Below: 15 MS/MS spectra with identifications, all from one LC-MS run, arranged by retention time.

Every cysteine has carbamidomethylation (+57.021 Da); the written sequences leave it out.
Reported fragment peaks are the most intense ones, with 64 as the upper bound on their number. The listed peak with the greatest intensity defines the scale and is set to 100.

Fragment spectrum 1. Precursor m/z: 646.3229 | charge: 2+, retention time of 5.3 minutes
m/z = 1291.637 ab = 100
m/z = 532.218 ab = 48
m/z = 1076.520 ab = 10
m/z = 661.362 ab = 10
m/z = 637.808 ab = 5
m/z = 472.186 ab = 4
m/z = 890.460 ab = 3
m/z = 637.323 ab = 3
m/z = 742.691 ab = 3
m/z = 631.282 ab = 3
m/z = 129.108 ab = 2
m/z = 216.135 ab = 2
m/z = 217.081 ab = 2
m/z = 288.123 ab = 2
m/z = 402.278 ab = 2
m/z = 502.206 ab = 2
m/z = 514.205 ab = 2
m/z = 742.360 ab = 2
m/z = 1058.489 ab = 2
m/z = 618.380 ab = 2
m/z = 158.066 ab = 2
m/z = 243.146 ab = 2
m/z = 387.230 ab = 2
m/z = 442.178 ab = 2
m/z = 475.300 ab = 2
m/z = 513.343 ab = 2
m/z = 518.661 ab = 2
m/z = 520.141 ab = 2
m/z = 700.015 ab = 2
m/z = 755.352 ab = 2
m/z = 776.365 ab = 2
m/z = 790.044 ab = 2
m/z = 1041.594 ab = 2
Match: SKWNDGSDRVK, probability 90%
Molecular formula: C54H86N18O19 | Mass error: -0.3 ppm | Precursor neutral mass: 1290.631 Da
Interpreted peaks: 402.278 is y_3, 661.362 is y_6, 1076.520 is y_9, 216.135 is b_2, 631.282 is b_5, 1058.489 is y_9-H2O, 637.323 is parent-H2O(2+), 637.808 is parent-NH3(2+), 1291.637 is parent

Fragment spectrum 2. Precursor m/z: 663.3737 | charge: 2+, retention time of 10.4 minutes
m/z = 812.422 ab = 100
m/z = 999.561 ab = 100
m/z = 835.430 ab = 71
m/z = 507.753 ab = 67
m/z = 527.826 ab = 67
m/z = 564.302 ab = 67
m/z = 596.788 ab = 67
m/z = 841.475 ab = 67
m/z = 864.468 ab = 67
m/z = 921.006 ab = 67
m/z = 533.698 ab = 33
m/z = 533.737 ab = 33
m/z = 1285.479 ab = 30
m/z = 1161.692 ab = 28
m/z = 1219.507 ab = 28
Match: VVQSAIEHTTLK, probability 90%
Molecular formula: C58H100N16O19 | Mass error: -1.7 ppm | Precursor neutral mass: 1324.733 Da
Interpreted peaks: 841.475 is y_7, 999.561 is y_9, 564.302 is y_10(2+), 864.468 is b_8

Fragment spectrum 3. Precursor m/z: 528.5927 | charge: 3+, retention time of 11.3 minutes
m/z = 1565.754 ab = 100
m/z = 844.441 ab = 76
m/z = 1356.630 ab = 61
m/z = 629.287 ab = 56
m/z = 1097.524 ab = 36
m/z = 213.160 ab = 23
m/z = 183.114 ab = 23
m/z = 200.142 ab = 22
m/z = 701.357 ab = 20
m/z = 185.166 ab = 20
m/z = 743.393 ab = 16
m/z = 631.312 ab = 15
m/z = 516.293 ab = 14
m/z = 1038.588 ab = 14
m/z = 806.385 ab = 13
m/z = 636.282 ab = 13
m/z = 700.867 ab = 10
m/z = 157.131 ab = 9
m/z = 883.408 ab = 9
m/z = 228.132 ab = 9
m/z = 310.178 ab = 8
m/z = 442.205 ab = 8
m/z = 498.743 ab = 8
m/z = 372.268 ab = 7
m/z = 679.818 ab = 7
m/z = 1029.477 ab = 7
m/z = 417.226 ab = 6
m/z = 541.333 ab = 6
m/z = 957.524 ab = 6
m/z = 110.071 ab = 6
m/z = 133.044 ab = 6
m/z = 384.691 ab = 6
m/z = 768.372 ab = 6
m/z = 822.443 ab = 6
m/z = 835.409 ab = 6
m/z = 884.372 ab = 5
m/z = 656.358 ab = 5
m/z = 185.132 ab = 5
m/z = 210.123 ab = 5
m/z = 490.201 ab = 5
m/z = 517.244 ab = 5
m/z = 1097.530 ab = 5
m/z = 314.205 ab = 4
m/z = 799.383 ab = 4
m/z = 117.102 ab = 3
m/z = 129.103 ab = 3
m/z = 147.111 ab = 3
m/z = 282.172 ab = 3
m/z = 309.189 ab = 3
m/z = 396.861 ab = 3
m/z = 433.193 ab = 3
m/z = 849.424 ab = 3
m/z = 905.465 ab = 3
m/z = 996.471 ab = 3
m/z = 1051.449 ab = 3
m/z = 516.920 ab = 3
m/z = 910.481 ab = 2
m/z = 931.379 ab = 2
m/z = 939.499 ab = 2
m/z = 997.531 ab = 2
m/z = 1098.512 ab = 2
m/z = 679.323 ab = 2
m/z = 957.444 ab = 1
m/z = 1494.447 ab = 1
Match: QVVCTLDHDVQNR, probability 99%
Molecular formula: C64H106N22O23S | Mass error: +2.6 ppm | Precursor neutral mass: 1582.756 Da
Interpreted peaks: 417.226 is y_3, 516.293 is y_4, 631.312 is y_5, 768.372 is y_6, 384.691 is y_6(2+), 883.408 is y_7, 442.205 is y_7(2+), 996.471 is y_8, 498.743 is y_8(2+), 1097.530 is y_9, 629.287 is y_10(2+), 1356.630 is y_11, 228.132 is b_2, 701.357 is b_6, 433.193 is y_7-H2O(2+), 210.123 is b_2-H2O, 309.189 is b_3-H2O, 310.178 is b_3-NH3, 1051.449 is b_9-NH3, 200.142 is a_2, 110.071 is imm H, 133.044 is imm C(cam)

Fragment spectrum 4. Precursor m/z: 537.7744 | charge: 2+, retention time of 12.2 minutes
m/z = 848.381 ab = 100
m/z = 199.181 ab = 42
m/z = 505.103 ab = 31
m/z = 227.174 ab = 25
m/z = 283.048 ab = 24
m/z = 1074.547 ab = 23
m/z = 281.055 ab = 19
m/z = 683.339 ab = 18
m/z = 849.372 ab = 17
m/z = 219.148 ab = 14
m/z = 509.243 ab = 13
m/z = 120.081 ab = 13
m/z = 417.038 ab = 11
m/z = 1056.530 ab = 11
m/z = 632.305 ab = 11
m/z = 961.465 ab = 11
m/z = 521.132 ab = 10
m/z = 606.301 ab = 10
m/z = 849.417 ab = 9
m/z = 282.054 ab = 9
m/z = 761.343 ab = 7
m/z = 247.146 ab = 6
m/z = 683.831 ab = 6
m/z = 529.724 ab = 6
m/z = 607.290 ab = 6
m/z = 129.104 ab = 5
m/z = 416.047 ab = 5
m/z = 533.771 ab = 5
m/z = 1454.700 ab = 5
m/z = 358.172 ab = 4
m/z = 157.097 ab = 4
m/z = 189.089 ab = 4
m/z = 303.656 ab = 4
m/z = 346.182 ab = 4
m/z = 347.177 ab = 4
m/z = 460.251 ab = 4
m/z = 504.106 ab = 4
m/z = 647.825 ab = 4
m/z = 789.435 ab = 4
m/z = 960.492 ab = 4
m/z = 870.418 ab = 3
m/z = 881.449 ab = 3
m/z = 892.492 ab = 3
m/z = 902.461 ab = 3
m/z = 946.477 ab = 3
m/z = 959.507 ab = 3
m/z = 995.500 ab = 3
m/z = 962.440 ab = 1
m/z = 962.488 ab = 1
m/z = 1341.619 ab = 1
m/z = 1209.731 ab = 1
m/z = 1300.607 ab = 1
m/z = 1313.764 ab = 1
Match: LLSEGDGIDR, probability 99%
Molecular formula: C44H75N13O18 | Mass error: -1.0 ppm | Precursor neutral mass: 1073.534 Da
Interpreted peaks: 460.251 is y_4, 632.305 is y_6, 761.343 is y_7, 848.381 is y_8, 961.465 is y_9, 227.174 is b_2, 199.181 is a_2, 1074.547 is parent

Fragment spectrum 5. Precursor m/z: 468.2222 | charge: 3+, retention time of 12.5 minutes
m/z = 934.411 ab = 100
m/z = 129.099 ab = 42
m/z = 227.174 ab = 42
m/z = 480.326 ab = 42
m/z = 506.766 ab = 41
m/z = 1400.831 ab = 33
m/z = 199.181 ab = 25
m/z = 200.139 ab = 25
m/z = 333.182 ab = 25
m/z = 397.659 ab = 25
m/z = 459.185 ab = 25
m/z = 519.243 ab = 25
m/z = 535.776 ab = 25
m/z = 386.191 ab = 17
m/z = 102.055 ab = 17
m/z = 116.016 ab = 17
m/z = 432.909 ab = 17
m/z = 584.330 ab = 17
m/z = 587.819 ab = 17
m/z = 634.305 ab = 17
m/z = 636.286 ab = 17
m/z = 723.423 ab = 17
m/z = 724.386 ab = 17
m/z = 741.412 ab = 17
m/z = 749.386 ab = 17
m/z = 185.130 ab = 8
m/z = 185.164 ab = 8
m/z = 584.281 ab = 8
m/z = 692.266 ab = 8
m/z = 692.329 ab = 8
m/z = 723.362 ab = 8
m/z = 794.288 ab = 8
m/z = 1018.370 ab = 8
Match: APVVIEDCGEAKD, probability 90%
Molecular formula: C58H95N15O23S | Mass error: +0.1 ppm | Precursor neutral mass: 1401.645 Da
Interpreted peaks: 333.182 is y_3, 519.243 is y_5, 794.288 is y_7, 397.659 is y_7(2+), 480.326 is b_5, 724.386 is b_7, 102.055 is imm E

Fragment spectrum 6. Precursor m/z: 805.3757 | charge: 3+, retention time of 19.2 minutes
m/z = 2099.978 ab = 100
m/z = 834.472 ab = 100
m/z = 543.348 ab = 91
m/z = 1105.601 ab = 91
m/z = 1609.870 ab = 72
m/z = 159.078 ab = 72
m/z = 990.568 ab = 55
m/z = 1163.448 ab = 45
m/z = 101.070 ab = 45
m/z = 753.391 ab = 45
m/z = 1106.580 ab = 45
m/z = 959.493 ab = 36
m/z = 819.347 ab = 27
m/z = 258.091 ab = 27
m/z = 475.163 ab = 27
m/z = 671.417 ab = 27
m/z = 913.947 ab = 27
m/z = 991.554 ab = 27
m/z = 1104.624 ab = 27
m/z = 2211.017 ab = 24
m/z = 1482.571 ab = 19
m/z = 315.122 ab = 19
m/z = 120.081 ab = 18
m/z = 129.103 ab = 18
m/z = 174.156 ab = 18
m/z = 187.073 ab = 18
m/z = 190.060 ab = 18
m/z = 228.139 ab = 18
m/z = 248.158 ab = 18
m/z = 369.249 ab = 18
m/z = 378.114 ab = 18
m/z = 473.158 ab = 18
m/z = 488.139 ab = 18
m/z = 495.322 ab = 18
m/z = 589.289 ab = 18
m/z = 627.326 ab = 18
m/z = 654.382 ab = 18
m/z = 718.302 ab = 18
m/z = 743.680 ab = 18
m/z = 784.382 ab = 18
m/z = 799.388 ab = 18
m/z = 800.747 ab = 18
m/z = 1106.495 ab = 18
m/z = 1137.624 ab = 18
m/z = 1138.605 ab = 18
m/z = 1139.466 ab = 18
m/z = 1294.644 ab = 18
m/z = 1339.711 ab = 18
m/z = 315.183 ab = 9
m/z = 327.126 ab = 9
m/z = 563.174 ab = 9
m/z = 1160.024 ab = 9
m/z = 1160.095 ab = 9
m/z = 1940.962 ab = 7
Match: DAQCDTKPCSFNGVYQPSLVK, probability 90%
Molecular formula: C103H160N28O35S2 | Mass error: +0.4 ppm | Precursor neutral mass: 2413.105 Da
Interpreted peaks: 543.348 is y_5, 671.417 is y_6, 834.472 is y_7, 990.568 is y_9, 1104.624 is y_10, 2099.978 is y_18, 187.073 is b_2, 475.163 is b_4, 1163.448 is b_10, 129.103 is y_1-H2O, 654.382 is y_6-NH3, 2211.017 is y_19-NH3, 159.078 is a_2, 101.070 is imm Q, 120.081 is imm F

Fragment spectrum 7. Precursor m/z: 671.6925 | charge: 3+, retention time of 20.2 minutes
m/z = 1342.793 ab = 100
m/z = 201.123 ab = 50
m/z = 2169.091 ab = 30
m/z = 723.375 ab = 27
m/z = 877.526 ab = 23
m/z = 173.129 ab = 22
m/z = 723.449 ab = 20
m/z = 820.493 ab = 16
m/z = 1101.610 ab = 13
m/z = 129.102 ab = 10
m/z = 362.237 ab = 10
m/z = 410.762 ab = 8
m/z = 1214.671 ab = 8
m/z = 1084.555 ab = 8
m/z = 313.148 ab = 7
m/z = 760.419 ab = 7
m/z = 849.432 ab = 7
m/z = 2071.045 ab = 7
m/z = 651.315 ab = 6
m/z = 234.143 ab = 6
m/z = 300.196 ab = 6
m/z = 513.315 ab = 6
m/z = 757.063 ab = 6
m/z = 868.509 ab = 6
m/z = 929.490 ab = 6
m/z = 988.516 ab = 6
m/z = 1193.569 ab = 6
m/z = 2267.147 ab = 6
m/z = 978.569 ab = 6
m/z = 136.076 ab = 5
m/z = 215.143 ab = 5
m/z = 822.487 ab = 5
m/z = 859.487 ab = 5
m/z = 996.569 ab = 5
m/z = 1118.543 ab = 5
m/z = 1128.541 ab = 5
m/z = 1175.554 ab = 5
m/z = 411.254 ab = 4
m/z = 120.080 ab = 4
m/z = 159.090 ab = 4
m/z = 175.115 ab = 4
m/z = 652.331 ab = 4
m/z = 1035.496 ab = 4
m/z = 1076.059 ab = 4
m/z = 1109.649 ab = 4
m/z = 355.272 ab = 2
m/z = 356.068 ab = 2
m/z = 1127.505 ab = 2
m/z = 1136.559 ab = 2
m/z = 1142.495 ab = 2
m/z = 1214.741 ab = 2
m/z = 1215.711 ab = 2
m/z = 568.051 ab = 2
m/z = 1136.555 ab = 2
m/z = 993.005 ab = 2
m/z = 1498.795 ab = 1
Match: HIREDPTWTGPPLAPGLR, probability 90%
Molecular formula: C91H141N27O25 | Mass error: -1.7 ppm | Precursor neutral mass: 2012.056 Da
Interpreted peaks: 513.315 is y_5, 723.449 is y_7, 820.493 is y_8, 410.762 is y_8(2+), 877.526 is y_9, 978.569 is y_10, 651.315 is b_5, 849.432 is b_7, 1035.496 is b_8, 1136.555 is b_9, 1193.569 is b_10, 929.490 is y_17-H2O(2+), 1118.543 is b_9-H2O, 1175.554 is b_10-H2O, 159.090 is imm W
Looks chimeric with: KLLEVAVDQLSK/2 at m/z 671.90, with 234.143 is y_2, 355.272 is b_3, 760.419 is y_7, 859.487 is y_8, 868.509 is b_8, 996.569 is b_9, 1101.610 is y_10, 1109.649 is b_10

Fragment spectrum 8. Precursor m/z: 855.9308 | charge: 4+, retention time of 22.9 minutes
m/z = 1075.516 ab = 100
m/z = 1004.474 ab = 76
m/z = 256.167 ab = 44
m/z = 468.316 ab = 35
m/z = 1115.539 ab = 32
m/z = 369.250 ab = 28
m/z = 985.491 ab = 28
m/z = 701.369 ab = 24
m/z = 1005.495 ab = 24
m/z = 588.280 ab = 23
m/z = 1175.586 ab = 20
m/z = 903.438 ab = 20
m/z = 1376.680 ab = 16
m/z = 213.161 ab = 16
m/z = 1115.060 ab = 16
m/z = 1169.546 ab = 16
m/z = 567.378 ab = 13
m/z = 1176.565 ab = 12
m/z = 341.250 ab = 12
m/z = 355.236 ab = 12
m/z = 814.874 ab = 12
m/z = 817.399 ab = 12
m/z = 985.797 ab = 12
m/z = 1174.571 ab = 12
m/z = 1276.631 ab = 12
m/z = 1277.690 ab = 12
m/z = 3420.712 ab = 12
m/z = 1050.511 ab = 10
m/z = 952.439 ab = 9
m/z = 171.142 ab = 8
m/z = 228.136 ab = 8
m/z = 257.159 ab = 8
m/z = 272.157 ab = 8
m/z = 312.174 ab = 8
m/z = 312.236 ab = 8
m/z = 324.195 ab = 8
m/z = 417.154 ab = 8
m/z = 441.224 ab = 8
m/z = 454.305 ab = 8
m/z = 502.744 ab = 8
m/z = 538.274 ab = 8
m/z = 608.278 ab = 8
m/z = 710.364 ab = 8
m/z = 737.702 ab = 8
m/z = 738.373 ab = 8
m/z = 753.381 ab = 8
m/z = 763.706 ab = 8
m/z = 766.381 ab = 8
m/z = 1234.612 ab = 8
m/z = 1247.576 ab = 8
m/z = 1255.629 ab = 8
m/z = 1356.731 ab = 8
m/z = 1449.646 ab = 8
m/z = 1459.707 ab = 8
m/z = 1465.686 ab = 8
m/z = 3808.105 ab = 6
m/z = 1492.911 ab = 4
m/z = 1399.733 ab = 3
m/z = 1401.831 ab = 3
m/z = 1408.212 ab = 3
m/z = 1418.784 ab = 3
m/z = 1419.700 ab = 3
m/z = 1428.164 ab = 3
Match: AAILVVSDDKKDTPSTSGMQTTVATSDLFEHR, probability 90%
Molecular formula: C145H238N40O53S | Mass error: +1.8 ppm | Precursor neutral mass: 3419.694 Da
Interpreted peaks: 312.174 is y_2, 441.224 is y_3, 588.280 is y_4, 701.369 is y_5, 903.438 is y_7, 1004.474 is y_8, 502.744 is y_8(2+), 1075.516 is y_9, 1174.571 is y_10, 1376.680 is y_12, 256.167 is b_3, 369.250 is b_4, 468.316 is b_5, 567.378 is b_6, 1356.731 is b_13, 1115.060 is b_22-H2O(2+), 1115.539 is b_22-NH3(2+), 1408.212 is b_28-H2O(2+), 213.161 is int. LV, 272.157 is int. TVA

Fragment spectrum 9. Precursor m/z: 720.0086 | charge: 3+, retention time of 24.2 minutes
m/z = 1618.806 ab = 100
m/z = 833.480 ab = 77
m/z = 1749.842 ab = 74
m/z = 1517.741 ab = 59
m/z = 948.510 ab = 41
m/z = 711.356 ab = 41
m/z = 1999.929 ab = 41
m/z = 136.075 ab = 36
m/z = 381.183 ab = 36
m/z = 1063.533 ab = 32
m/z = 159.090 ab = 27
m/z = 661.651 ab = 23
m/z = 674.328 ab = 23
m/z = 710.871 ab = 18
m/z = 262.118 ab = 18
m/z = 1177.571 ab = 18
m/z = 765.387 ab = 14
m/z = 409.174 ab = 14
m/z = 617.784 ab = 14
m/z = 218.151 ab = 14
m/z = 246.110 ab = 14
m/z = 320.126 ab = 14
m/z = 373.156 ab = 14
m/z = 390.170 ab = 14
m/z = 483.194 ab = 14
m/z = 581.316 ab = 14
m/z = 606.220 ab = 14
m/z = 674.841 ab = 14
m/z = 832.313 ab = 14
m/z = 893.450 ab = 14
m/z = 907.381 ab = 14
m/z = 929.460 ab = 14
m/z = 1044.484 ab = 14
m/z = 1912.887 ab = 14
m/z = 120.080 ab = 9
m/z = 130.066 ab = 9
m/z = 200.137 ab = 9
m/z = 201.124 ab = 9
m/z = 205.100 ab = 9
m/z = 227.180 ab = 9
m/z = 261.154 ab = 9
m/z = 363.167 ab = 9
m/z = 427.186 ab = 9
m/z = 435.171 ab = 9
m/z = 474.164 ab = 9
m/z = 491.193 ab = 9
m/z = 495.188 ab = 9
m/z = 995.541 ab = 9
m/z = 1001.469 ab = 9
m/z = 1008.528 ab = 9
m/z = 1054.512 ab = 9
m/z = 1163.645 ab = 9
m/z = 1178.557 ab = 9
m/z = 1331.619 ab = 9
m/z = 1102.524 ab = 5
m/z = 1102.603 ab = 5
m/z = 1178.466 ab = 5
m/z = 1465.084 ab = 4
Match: ASSYMTGILSTAAEEGREER, probability 90%
Molecular formula: C88H144N26O35S | Mass error: +1.5 ppm | Precursor neutral mass: 2157.004 Da
Interpreted peaks: 617.784 is y_11(2+), 674.328 is y_12(2+), 1517.741 is y_14, 1618.806 is y_15, 1749.842 is y_16, 1912.887 is y_17, 1999.929 is y_18, 246.110 is b_3, 409.174 is b_4, 136.075 is imm Y

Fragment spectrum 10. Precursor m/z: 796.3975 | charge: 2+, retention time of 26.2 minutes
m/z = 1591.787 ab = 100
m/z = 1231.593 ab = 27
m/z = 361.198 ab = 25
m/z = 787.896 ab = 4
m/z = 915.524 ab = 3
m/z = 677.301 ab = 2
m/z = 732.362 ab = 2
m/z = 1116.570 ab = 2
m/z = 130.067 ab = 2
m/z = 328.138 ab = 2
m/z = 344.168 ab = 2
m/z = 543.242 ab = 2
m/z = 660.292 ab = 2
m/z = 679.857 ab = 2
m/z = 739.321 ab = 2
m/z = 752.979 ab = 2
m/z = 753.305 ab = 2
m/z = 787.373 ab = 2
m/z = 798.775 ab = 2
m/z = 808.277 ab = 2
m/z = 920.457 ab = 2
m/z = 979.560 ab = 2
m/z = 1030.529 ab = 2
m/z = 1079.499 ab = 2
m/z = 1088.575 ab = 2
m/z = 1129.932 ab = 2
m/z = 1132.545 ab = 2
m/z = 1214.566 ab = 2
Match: RFEEDLNIVDWR, probability 90%
Molecular formula: C71H106N20O22 | Mass error: +0.9 ppm | Precursor neutral mass: 1590.780 Da
Interpreted peaks: 361.198 is y_2, 1030.529 is y_8, 1116.570 is b_9, 1231.593 is b_10, 344.168 is y_2-NH3, 1214.566 is b_10-NH3, 1088.575 is a_9, 1591.787 is parent

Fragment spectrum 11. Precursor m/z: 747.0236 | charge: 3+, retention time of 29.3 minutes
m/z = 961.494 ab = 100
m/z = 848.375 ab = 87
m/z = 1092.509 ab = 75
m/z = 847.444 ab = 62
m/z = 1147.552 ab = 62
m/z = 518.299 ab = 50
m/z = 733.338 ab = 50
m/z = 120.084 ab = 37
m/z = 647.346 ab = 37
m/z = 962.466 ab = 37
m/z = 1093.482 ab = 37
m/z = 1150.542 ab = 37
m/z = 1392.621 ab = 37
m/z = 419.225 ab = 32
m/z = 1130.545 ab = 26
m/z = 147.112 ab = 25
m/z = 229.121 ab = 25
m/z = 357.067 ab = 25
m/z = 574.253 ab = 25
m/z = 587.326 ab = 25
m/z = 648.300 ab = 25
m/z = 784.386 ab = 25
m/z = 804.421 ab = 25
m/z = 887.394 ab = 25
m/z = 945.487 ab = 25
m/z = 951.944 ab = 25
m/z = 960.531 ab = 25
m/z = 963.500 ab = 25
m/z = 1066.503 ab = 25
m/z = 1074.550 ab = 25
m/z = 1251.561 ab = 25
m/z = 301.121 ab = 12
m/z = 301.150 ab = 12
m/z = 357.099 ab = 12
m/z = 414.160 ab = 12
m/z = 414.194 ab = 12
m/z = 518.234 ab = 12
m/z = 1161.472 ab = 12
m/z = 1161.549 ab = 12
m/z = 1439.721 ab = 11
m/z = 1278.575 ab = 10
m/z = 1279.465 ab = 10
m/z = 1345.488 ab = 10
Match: KQDDFVDLMGENVTEVASGGK, probability 90%
Molecular formula: C94H151N25O36S | Mass error: +0.7 ppm | Precursor neutral mass: 2238.049 Da
Interpreted peaks: 147.112 is y_1, 419.225 is y_5, 518.299 is y_6, 647.346 is y_7, 847.444 is y_9, 961.494 is y_10, 1147.552 is y_12, 733.338 is b_6, 848.375 is b_7, 1092.509 is b_9, 1278.575 is b_11, 1392.621 is b_12, 1130.545 is y_12-NH3

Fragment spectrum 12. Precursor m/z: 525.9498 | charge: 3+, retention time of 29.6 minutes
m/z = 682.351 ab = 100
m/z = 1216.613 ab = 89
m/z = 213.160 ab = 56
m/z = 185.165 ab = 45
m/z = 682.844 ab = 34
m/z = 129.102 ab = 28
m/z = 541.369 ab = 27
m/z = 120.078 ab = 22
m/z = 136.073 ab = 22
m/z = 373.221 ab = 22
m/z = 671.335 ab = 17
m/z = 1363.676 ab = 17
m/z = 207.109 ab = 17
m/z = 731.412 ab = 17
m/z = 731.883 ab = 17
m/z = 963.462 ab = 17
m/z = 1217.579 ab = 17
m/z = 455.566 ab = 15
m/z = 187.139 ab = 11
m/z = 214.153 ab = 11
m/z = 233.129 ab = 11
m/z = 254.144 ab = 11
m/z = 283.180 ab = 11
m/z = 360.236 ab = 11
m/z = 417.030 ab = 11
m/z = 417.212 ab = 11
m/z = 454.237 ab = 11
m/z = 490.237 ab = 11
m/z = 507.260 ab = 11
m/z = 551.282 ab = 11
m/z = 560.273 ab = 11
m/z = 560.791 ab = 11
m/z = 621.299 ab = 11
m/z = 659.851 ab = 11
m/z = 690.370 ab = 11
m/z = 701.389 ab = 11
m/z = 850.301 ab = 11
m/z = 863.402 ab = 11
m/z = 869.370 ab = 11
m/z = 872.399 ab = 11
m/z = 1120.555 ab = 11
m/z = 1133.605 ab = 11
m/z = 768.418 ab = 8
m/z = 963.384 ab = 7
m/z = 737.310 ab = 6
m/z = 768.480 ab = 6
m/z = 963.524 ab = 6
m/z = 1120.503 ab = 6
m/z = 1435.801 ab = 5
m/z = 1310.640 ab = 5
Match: LVFPGVGNFDHFVK, probability 90%
Molecular formula: C77H110N18O18 | Mass error: +1.9 ppm | Precursor neutral mass: 1574.828 Da
Interpreted peaks: 963.462 is y_8, 560.273 is y_10(2+), 1216.613 is y_11, 1363.676 is y_12, 682.351 is y_12(2+), 731.883 is y_13(2+), 213.160 is b_2, 129.102 is y_1-H2O, 551.282 is y_10-H2O(2+), 185.165 is a_2, 120.078 is imm F

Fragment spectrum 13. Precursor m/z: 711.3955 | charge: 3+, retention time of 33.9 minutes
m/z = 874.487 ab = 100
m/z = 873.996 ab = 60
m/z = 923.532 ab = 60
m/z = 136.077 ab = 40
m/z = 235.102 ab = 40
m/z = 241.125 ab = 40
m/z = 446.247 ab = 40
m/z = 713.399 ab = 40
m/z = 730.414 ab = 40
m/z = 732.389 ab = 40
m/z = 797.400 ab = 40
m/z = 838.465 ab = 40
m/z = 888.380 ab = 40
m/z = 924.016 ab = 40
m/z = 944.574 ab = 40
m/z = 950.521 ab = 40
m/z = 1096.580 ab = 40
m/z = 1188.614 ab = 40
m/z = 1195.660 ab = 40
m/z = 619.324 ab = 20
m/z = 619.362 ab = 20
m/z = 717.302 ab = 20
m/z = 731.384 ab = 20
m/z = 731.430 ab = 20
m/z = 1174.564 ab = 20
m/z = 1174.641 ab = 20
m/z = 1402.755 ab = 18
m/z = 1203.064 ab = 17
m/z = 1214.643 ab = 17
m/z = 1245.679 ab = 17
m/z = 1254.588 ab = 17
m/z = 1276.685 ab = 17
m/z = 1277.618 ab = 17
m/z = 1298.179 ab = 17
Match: GGTAVAYDRILATLQGVEAVK, probability 90%
Molecular formula: C94H158N26O30 | Mass error: +0.4 ppm | Precursor neutral mass: 2131.165 Da
Interpreted peaks: 730.414 is y_7, 838.465 is y_15(2+), 873.996 is y_16(2+), 923.532 is y_17(2+), 1188.614 is b_12, 1402.755 is b_14, 950.521 is y_18-NH3(2+), 136.077 is imm Y

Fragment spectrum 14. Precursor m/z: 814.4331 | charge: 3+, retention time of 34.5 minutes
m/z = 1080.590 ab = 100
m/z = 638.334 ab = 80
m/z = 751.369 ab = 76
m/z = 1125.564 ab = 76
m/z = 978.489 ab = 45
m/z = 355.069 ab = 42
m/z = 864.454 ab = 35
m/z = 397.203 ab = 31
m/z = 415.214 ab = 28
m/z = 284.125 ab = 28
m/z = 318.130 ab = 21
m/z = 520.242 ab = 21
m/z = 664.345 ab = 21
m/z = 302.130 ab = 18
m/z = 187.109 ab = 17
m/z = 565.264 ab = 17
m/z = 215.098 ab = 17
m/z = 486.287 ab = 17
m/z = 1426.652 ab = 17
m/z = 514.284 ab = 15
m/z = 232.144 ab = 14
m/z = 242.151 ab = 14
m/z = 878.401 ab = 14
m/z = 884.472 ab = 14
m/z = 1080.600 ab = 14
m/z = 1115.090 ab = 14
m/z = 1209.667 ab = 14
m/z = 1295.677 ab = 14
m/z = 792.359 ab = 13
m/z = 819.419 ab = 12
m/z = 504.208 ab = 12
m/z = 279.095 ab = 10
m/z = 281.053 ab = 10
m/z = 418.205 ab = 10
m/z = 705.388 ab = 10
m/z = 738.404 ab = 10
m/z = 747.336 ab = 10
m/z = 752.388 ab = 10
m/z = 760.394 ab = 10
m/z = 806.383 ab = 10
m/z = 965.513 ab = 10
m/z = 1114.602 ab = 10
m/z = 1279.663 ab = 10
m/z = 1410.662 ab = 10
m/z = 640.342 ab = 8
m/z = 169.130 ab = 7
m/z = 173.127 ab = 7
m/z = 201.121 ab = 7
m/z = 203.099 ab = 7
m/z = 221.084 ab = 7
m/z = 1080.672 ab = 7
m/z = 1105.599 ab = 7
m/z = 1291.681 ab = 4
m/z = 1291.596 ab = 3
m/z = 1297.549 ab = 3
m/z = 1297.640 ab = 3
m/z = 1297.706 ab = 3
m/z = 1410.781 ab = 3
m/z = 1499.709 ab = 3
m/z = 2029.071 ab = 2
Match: DVSLVDYIQISQPVFVPHTAGR, probability 90%
Molecular formula: C111H173N29O33 | Mass error: +1.0 ppm | Precursor neutral mass: 2440.277 Da
Interpreted peaks: 232.144 is y_2, 638.334 is y_6, 884.472 is y_8, 1080.590 is y_10, 1295.677 is y_12, 302.130 is b_3, 415.214 is b_4, 514.284 is b_5, 965.513 is y_9-H2O, 760.394 is y_14-NH3(2+), 284.125 is b_3-H2O, 397.203 is b_4-H2O, 1125.564 is b_21-NH3(2+), 187.109 is a_2, 486.287 is a_5, 173.127 is int. SL-CO, 201.121 is int. SL, 242.151 is int. IQ, 279.095 is int. DY
Looks chimeric with: TTDWFNISVFNER/2 at m/z 814.89, with 318.130 is b_3, 418.205 is y_3, 504.208 is b_4, 751.369 is y_6, 864.454 is y_7, 878.401 is b_7

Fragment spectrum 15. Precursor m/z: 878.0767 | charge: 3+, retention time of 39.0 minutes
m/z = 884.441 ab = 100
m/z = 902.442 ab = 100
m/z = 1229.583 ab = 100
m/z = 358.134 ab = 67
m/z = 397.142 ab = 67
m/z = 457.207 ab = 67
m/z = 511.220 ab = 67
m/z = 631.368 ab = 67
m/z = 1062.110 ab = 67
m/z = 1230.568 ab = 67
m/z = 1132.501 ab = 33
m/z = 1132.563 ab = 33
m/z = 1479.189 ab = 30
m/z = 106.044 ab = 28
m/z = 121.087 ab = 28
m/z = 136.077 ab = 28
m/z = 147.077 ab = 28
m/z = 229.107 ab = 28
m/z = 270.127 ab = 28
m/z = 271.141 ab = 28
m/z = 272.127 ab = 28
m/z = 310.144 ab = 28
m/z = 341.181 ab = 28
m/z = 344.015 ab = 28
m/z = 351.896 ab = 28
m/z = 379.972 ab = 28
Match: GDVNAAVEWLFSNPDDDGVIEVDR, probability 90%
Molecular formula: C114H170N30O42 | Mass error: -0.2 ppm | Precursor neutral mass: 2631.208 Da
Interpreted peaks: 902.442 is y_8, 1132.501 is y_10, 1229.583 is y_11, 1230.568 is y_22(2+), 272.127 is b_3, 457.207 is b_5, 884.441 is y_8-H2O, 511.220 is b_6-NH3

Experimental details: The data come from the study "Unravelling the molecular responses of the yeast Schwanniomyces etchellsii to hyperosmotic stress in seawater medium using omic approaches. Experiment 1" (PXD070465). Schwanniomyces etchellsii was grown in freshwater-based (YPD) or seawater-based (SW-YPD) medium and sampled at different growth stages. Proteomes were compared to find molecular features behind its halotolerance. Sample details: organism: Schwanniomyces etchellsii; strain: CECT 11406; material: yeast cells. Cleaved with trypsin. Recorded on TripleTOF 6600+.